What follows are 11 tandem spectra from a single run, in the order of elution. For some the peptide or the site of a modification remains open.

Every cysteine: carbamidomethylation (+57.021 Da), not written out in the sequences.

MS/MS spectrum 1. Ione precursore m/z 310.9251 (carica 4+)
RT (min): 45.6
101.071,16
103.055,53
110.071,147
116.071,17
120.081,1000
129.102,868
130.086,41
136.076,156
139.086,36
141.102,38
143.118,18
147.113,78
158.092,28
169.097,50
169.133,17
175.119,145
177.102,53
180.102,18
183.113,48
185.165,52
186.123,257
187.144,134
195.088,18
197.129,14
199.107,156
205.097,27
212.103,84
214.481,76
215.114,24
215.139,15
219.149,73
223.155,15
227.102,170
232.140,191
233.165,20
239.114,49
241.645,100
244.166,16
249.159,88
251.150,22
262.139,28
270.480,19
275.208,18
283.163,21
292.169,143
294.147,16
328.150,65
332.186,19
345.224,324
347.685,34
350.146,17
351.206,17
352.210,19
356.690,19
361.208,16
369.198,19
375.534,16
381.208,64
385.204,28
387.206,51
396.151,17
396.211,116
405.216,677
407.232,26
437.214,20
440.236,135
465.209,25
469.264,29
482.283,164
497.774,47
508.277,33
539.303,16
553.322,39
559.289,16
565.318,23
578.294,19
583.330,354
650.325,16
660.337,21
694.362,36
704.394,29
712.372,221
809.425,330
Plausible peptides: unidentified

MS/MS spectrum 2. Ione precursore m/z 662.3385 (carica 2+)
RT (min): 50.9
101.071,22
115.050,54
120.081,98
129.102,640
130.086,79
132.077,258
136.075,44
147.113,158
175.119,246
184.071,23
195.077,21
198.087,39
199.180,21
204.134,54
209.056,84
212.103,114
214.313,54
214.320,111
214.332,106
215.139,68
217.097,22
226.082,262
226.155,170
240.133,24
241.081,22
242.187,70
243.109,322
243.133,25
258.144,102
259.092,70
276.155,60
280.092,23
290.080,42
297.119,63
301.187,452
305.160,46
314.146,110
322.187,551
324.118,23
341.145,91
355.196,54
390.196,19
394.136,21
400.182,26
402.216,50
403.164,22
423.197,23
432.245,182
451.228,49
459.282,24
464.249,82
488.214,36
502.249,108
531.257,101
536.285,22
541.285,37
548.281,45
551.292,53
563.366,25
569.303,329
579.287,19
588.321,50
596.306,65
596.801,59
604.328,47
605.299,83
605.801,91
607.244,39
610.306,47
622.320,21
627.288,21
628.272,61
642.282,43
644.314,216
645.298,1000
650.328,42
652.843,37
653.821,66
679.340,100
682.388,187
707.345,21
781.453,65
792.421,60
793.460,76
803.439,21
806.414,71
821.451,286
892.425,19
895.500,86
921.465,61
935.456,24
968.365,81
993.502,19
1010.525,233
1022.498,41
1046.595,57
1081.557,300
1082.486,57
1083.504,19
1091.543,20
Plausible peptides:
1. IKCEIGSAYPGK via the M+1 peak: high, 90%
Matched peaks:
y(1)-H2O 129.102
y(1)-NH3 130.086
Y immonium 136.075
y(1) 147.113
y(2) 204.134
b(2) 242.187
y(3) 301.187
b(3) 402.216
y(4) 464.249
b(4) 531.257
y(11)(2+) 605.299
y(11)(2+) 13C 605.801
y(6) 622.320
prec-H2O(2+) 652.843
y(7) 679.340
y(8) 792.421
y(9) 921.465
b(9) 1022.498

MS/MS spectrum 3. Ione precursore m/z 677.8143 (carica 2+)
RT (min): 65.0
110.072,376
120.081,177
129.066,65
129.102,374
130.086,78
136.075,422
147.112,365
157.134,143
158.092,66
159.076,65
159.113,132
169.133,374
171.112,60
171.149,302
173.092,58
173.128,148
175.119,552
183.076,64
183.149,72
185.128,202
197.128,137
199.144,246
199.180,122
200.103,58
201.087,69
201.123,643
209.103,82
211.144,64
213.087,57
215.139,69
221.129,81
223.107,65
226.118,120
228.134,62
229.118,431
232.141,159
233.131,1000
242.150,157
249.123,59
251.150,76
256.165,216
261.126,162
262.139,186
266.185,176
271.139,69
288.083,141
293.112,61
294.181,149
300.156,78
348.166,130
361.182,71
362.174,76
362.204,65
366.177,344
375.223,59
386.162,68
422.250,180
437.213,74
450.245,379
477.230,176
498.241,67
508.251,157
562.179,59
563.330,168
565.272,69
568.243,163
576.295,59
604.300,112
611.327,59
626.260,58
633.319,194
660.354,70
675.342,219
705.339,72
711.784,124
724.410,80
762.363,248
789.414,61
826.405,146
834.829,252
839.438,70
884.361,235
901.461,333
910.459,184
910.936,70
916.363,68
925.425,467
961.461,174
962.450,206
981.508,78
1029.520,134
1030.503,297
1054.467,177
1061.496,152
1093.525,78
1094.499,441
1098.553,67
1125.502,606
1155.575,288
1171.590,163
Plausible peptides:
1. VEAEYEEISER via the M+1 peak: very high, 99%
Matched peaks:
Y immonium 136.075
y(1)-NH3 158.092
y(1) 175.119
a(2) 201.123
b(2) 229.118
b(3) 300.156
y(5) 633.319
y(6) 762.363
y(7) 925.425
y(8) 1054.467
y(9) 1125.502

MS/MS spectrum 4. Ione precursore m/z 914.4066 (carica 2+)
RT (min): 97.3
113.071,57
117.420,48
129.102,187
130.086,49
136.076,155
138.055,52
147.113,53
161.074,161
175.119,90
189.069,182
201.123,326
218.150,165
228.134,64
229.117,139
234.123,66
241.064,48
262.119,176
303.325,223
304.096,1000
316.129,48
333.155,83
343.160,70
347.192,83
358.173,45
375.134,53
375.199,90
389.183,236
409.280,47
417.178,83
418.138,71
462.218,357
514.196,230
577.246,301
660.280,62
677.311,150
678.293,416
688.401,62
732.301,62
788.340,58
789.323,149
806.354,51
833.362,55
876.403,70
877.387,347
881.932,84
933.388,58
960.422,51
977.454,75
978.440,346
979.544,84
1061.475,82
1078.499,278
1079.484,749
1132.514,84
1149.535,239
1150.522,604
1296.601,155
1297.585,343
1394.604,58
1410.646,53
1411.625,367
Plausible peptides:
1. GMDINFATTAS(fo)TNEEAK: low, 45%
2. GMDINFATTAST(fo)NEEAK: low, 40%
The peaks do not settle the modification site.
Matched peaks for the leading candidate:
y(1)-H2O 129.102
y(1)-NH3 130.086
y(1) 147.113
a(2) 161.074
b(2) 189.069
y(2)-NH3 201.123
y(2) 218.150
internal-IN 228.134
internal-DI 229.117
internal-NF-CO 234.123
internal-NF 262.119
b(3) 304.096
internal-NFA 333.155
internal-DIN 343.160
y(3) 347.192
internal-INF 375.199
a(4) 389.183
b(4) 417.178
b(5)-NH3 514.196
b(6)-H2O 660.280
b(6) 678.293
b(7)-NH3 732.301
y(7)-H2O 788.340
y(7)-NH3 789.323
y(7) 806.354
y(8) 877.387
y(9)-H2O 960.422
y(9) 978.440
y(10)-H2O 1061.475
y(10) 1079.484
y(11)-H2O 1132.514
y(11) 1150.522
y(12) 1297.585
y(13)-NH3 1394.604
y(13) 1411.625

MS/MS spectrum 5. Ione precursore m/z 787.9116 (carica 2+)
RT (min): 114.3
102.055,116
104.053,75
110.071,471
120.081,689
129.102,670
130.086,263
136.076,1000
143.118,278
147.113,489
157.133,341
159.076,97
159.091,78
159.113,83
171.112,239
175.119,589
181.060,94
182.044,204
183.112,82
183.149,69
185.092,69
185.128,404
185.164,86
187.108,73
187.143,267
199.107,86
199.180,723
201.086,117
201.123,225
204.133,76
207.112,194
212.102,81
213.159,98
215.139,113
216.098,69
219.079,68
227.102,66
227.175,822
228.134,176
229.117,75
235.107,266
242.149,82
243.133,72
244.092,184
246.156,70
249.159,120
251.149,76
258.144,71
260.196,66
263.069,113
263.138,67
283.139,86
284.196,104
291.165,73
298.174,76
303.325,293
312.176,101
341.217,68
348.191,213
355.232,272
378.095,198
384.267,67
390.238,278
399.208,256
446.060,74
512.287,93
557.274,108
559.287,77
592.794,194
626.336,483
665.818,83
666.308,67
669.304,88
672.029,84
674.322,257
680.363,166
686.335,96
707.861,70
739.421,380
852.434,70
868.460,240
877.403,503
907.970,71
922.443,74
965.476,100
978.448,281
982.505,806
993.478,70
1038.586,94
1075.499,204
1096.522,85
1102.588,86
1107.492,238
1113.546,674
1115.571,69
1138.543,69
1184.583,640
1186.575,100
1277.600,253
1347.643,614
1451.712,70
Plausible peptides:
1. ILYAMNELNLSHR via the M+1 peak: very high, 99%
Matched peaks:
E immonium 102.055
M immonium 104.053
H immonium 110.071
Y immonium 136.076
y(1) 175.119
internal-LS-H2O 183.112
a(2) 199.180
internal-LS 201.123
internal-YA-CO 207.112
internal-EL-CO 215.139
internal-NE-CO 216.098
b(2) 227.175
internal-LN 228.134
internal-YA 235.107
internal-EL 243.133
internal-NE 244.092
y(2) 312.176
internal-LNL 341.217
internal-LYA 348.191
b(3) 390.238
y(3) 399.208
y(4) 512.287
y(9)(2+) 557.274
y(10)(2+) 592.794
y(5) 626.336
y(11)-NH3(2+) 665.818
y(11)(2+) 674.322
y(6) 739.421
y(7) 868.460
y(8)-NH3 965.476
y(8) 982.505
y(9)-NH3 1096.522
y(9) 1113.546
y(10) 1184.583
y(11) 1347.643

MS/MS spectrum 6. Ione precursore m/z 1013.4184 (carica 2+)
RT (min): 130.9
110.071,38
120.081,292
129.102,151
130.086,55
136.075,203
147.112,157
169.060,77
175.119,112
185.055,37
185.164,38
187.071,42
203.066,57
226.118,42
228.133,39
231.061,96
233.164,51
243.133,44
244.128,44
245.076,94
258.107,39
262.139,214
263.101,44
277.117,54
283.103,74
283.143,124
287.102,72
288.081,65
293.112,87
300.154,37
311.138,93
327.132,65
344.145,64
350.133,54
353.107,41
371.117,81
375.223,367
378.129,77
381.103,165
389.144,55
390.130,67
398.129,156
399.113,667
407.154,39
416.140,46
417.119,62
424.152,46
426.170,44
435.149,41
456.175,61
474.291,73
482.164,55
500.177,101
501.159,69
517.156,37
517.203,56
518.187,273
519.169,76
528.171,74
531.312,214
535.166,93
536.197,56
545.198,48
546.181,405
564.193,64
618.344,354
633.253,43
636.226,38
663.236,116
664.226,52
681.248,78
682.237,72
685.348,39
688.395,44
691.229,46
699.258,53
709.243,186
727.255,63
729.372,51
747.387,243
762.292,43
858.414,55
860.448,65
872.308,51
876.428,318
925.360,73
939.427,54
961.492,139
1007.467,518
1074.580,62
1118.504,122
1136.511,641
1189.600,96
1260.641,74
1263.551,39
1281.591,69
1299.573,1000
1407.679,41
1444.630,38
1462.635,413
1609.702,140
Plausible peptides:
1. EGN(deam)DFYYEMEESGVLDK: moderate, 70%
Matched peaks:
F immonium 120.081
y(1)-H2O 129.102
y(1)-NH3 130.086
Y immonium 136.075
y(1) 147.112
b(2)-H2O 169.060
b(2) 187.071
internal-N(deam)D-CO 203.066
internal-N(deam)D 231.061
y(2)-H2O 244.128
y(2) 262.139
internal-DF 263.101
internal-FY-CO 283.143
internal-GN(deam)D 288.081
internal-YE 293.112
internal-FY 311.138
internal-YY 327.132
y(3) 375.223
internal-N(deam)DF 378.129
internal-EME 390.130
b(4)-H2O 399.113
internal-YEM 424.152
internal-GN(deam)DF 435.149
internal-YYE 456.175
y(4) 474.291
y(5) 531.312
a(5) 536.197
b(5)-H2O 546.181
b(5) 564.193
y(6) 618.344
a(6) 699.258
b(6)-H2O 709.243
b(6) 727.255
y(7)-H2O 729.372
y(7) 747.387
y(8)-H2O 858.414
b(7)-H2O 872.308
y(8) 876.428
y(9) 1007.467
y(10)-H2O 1118.504
y(10) 1136.511
y(11) 1299.573
y(12)-H2O 1444.630
y(12) 1462.635
y(13) 1609.702

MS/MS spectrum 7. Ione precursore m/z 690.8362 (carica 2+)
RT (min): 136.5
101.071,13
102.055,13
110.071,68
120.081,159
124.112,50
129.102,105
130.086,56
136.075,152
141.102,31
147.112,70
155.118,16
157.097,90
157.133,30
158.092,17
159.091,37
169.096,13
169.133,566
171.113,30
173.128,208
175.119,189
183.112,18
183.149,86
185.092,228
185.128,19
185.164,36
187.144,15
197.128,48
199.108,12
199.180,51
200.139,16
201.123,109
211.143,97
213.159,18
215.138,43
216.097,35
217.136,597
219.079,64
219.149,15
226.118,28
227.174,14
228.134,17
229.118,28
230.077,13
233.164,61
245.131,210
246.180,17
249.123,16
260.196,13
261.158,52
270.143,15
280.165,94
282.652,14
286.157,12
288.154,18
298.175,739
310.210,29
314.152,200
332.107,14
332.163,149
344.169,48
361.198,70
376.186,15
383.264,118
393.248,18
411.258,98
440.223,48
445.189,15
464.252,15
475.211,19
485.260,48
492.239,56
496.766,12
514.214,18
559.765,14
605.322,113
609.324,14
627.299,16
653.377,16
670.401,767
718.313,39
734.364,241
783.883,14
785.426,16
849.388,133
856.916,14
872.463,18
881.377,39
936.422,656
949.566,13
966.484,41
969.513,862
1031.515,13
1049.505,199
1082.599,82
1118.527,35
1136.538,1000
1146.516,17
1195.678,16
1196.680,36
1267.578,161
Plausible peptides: no reliable match

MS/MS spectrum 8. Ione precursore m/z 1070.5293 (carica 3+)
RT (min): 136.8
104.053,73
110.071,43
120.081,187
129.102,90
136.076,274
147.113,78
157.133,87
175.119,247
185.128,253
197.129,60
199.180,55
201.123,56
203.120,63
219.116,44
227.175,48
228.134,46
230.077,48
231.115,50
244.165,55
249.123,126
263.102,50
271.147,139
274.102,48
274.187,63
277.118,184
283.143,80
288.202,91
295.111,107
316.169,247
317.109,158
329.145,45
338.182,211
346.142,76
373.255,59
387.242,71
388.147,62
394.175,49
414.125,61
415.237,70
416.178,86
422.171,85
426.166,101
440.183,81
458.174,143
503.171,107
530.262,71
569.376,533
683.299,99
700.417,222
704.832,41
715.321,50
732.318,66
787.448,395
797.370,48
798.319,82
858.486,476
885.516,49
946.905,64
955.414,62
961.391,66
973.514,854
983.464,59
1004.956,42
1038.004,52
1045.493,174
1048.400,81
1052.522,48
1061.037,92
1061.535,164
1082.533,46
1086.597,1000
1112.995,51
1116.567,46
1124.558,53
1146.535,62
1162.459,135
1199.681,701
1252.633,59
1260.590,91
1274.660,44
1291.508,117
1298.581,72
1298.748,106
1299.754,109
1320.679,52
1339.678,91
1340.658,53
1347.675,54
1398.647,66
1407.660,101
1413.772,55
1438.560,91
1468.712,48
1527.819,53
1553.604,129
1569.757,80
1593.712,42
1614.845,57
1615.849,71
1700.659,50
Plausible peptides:
1. LAM(ox)VDSDKGQSNFNASNDVIIDASMPVVVR via the M+1 peak: high, 95%
Matched peaks:
M immonium 104.053
F immonium 120.081
a(2) 157.133
y(1) 175.119
b(2) 185.128
internal-PV 197.129
internal-II-CO 199.180
internal-II 227.175
internal-ND 230.077
internal-DAS 274.102
y(2) 274.187
internal-SND 317.109
internal-NDV 329.145
y(3) 373.255
internal-ASND 388.147
internal-SNDV 416.178
y(5) 569.376
y(6) 700.417
y(7) 787.448
y(8) 858.486
b(18)-H2O(2+) 946.905
y(9) 973.514
y(10) 1086.597
y(11) 1199.681
y(12) 1298.748
y(12) 13C 1299.754
y(13) 1413.772
y(14) 1527.819
y(15) 1614.845
y(15) 13C 1615.849

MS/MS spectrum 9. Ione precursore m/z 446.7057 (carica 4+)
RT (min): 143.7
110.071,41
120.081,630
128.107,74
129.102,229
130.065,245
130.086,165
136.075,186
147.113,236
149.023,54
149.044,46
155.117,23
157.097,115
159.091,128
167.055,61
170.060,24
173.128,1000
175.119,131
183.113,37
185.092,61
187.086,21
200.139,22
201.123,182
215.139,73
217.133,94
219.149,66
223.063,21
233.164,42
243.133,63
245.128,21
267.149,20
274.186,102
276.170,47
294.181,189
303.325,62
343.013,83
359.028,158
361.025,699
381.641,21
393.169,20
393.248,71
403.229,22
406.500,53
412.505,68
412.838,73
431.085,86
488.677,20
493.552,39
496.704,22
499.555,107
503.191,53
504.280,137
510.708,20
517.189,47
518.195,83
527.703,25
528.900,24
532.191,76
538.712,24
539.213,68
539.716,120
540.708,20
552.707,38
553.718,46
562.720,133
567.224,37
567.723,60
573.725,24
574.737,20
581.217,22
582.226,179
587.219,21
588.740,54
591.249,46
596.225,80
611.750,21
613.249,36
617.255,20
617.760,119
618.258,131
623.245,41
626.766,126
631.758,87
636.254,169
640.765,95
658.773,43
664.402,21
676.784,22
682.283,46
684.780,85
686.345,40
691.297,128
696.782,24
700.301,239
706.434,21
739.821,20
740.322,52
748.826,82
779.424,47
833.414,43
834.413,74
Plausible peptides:
1. SLSPFAYSEGWQVFK and a calcium ion in place of two protons (+37.947 Da), position not fixed by the fragments: high, 90%
Matched peaks:
F immonium 120.081
y(1)-H2O 129.102
y(1)-NH3 130.086
Y immonium 136.075
y(1) 147.113
internal-SP-CO 157.097
W immonium 159.091
a(2) 173.128
b(2)-H2O 183.113
internal-SP 185.092
b(2) 201.123
internal-PF-CO 217.133
internal-PF 245.128
y(2)-H2O 276.170
y(2) 294.181
y(3) 393.248
y(4)-NH3 504.280
y(9)(2+) 591.249
y(10)-H2O(2+) 617.760
y(10)-NH3(2+) 618.258
y(10)(2+) 626.766
y(11)-H2O(2+) 691.297
y(11)(2+) 700.301
y(12)-H2O(2+) 739.821
y(12)(2+) 748.826

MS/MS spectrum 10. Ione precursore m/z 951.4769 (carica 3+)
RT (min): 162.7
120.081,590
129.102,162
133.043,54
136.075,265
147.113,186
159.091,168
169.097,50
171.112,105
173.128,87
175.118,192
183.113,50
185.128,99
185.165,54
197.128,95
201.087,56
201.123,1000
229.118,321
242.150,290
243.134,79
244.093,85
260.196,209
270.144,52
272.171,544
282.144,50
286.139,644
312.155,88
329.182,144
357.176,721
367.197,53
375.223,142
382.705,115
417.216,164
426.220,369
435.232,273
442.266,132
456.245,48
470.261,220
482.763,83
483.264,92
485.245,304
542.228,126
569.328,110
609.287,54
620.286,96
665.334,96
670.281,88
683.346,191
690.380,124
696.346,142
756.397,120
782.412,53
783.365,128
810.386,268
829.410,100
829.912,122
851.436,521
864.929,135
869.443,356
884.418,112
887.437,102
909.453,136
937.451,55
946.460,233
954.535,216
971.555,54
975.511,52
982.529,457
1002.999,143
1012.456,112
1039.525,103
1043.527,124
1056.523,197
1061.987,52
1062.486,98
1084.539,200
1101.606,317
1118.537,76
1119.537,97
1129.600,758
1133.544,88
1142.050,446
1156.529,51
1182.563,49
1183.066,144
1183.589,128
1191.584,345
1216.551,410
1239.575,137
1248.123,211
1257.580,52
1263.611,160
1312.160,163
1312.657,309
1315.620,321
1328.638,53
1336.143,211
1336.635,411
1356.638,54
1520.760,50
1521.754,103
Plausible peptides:
1. DIGALVDYIYAHSGISHTSTFLDDLK via the M+1 peak: very high, 99%
Matched peaks:
F immonium 120.081
y(1)-H2O 129.102
Y immonium 136.075
y(1) 147.113
internal-IG 171.112
internal-AL 185.128
a(2) 201.123
b(2) 229.118
internal-IGA 242.150
y(2) 260.196
b(3) 286.139
a(4) 329.182
b(4) 357.176
y(3) 375.223
a(5) 442.266
b(5) 470.261
b(6) 569.328
y(15)(2+) 829.410
y(15)(2+) 13C 829.912
y(16)(2+) 864.929
y(17)-H2O(2+) 937.451
y(17)(2+) 946.460
y(18)(2+) 1002.999
y(9) 1039.525
y(19)(2+) 1084.539
y(20)-NH3(2+) 1133.544
y(20)(2+) 1142.050
y(21)-H2O(2+) 1182.563
y(21)-NH3(2+) 1183.066
y(21)(2+) 1191.584
y(22)(2+) 1248.123
y(11) 1263.611
y(24)(2+) 1312.160
y(24)(2+) 13C 1312.657
y(14) 1520.760
y(14) 13C 1521.754

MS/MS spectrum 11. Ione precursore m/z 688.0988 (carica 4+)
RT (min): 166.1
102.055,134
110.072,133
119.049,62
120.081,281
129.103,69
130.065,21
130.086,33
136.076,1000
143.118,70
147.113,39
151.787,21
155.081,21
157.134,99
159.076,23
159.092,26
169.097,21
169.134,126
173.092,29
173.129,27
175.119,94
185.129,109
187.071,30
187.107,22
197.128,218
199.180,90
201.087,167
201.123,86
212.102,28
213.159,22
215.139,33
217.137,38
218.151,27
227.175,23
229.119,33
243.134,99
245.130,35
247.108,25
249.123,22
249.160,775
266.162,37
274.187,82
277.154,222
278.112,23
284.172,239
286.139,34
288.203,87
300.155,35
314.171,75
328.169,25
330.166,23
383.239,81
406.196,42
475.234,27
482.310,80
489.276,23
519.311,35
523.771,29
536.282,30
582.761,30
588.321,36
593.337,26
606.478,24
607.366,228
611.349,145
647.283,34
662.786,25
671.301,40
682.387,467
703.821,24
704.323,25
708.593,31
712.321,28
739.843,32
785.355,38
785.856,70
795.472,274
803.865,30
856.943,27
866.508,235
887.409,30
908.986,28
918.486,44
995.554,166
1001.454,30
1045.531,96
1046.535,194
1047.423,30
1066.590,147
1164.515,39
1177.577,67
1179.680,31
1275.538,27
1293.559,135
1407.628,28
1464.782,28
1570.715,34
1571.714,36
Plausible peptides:
1. YLEYNMVHGFSVELAEALAEVVHK via the M+1 peak: very high, 99%
Matched peaks:
E immonium 102.055
H immonium 110.072
F immonium 120.081
y(1)-H2O 129.103
y(1)-NH3 130.086
Y immonium 136.076
y(1) 147.113
internal-LA-CO 157.134
internal-SV-H2O 169.097
internal-AE-CO 173.092
internal-LA 185.129
internal-SV 187.107
internal-AE 201.087
internal-VE-CO 201.123
internal-LE-CO 215.139
internal-VE 229.119
internal-LE 243.134
a(2) 249.160
y(2)-H2O 266.162
b(2) 277.154
internal-YN 278.112
y(2) 284.172
internal-AEV 300.155
internal-ELA 314.171
y(3) 383.239
b(3) 406.196
y(4) 482.310
y(9)-H2O(2+) 489.276
y(5)-H2O 593.337
y(5) 611.349
b(11)-NH3(2+) 662.786
b(11)(2+) 671.301
y(6) 682.387
b(12)-NH3(2+) 712.321
b(13)(2+) 785.355
b(13)(2+) 13C 785.856
y(7) 795.472
y(8) 866.508
y(17)(2+) 918.486
y(9) 995.554
y(10) 1066.590
y(11) 1179.680

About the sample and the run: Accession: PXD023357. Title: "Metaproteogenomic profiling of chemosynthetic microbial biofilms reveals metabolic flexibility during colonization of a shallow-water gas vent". The sample: organism: microbial mat metagenome (Epsilon- and Gammaproteobacteria); material: filamentous microbial biofilm; setting: shallow-water marine gas vent, about 3 m depth; extract: total protein, Laemmli buffer and urea, in-gel trypsin digest; method: label-free nanoLC-MS/MS, C18, Q Exactive HF, data-dependent acquisition. The digesting enzyme was trypsin.